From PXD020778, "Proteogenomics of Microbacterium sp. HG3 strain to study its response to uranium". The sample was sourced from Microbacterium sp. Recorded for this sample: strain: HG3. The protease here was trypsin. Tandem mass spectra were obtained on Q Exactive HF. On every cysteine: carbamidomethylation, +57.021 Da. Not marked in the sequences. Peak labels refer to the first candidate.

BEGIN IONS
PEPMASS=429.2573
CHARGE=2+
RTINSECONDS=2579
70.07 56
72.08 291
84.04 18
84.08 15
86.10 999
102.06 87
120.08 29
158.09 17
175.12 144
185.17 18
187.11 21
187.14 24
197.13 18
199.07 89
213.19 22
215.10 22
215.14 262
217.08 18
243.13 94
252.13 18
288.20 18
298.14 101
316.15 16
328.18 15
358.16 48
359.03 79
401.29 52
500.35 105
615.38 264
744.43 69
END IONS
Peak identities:
m/z 72.08: immonium V
m/z 84.04: immonium E-H2O
m/z 86.10: immonium L/I
m/z 102.06: immonium E
m/z 158.09: y1-NH3
m/z 175.12: y1
m/z 187.11: int. DV-CO
m/z 215.10: int. DV
m/z 215.14: a2
m/z 243.13: b2
m/z 288.20: y2
m/z 328.18: int. DVI
m/z 358.16: b3
m/z 401.29: y3
m/z 500.35: y4
m/z 615.38: y5
m/z 744.43: y6
Candidates, best first:
1. LEDVILR (0.99)
Chemical formula: C38H68N10O12; Theoretical neutral mass: 856.5018 Da; Share of listed intensity explained: 83%; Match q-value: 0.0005; Residues whose order the peaks leave open: none